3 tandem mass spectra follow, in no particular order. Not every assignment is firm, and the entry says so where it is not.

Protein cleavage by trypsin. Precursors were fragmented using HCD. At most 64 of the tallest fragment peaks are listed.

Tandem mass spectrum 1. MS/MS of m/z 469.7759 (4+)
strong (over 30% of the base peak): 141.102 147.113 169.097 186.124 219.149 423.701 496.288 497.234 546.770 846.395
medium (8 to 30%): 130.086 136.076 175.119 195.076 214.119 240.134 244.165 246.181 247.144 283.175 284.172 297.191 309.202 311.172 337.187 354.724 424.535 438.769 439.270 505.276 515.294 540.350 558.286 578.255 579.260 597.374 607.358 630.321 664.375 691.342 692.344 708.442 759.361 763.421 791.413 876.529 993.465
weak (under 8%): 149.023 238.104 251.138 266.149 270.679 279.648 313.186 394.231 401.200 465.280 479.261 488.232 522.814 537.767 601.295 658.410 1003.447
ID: [Carbamidomethyl]-KPAAAPAPAPAPAPAPAKPK (more likely than not, 75%) / K[Carbamidomethyl]PAAAPAPAPAPAPAPAKPK (less likely, 10%)
Ion assignments (top candidate): {"y1-NH3": 130.086, "y1": 147.113, "b3-NH3²⁺": 169.097, "b1": 186.124, "int. AAA": 214.119, "b5-NH3²⁺": 240.134, "y2": 244.165, "b2-NH3": 266.149, "y5²⁺": 270.679, "b2": 283.175, "int. PAK": 297.191, "int. PAAA": 311.172, "b3-NH3": 337.187, "y7²⁺": 354.724, "y9²⁺": 438.769, "int. PAPAK": 465.280, "b5-NH3": 479.261, "b5": 496.288, "int. PAPAPA": 505.276, "y11²⁺": 522.814, "y5": 540.350, "b7": 664.375, "y7": 708.442, "y9": 876.529}

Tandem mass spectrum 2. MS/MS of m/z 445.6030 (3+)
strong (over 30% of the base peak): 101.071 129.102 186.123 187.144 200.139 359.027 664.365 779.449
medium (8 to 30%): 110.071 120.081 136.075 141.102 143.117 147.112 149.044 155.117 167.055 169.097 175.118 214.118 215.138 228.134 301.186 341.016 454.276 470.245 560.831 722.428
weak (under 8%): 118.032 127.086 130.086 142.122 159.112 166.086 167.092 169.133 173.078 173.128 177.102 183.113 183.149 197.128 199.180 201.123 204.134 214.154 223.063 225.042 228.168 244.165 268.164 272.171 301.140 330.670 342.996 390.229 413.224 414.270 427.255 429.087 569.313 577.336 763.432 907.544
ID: TLNVKPLVTH[Carbamidomethyl]R (more likely than not, 70%) / another sequence or form (less likely, 30%)
Ion assignments: {"immonium H": 110.071, "y1": 175.118, "a2": 187.144, "b2-H2O": 197.128, "b2": 215.138, "a3": 301.186, "y6²⁺": 390.229, "y7²⁺": 454.276, "y3": 470.245, "y9²⁺": 560.831, "y4": 569.313, "y6": 779.449, "y7": 907.544}

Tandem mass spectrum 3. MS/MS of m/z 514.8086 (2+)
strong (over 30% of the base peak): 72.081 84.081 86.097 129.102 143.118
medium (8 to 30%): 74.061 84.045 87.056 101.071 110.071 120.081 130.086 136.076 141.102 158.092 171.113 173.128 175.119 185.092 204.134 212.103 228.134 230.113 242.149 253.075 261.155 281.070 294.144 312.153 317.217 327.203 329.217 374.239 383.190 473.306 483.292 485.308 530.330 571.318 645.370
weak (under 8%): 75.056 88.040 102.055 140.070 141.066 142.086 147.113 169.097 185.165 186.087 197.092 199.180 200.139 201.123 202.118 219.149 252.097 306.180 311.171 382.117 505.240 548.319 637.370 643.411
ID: QTVAVGVIKN (highly likely, 90%)
Elemental formula: C45H81N13O14; Theoretical neutral mass: 1027.6026 Da; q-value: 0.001; Cleavage: one end was not made by the enzyme; Residues whose order the peaks leave open: Q1-T2, V3-V5, K9-N10
Ion assignments: {"immonium V": 72.081, "immonium T": 74.061, "immonium Q-NH3": 84.045, "immonium K-NH3": 84.081, "immonium L/I": 86.097, "immonium N": 87.056, "a1": 101.071, "a2": 202.118, "b2-H2O": 212.103, "int. AVG": 228.134, "b2": 230.113, "y2": 261.155, "b3-H2O": 311.171, "b3-NH3": 312.153, "int. VAVG": 327.203, "y3": 374.239, "b4-NH3": 383.190, "y4": 473.306, "y5": 530.330, "b7-H2O": 637.370}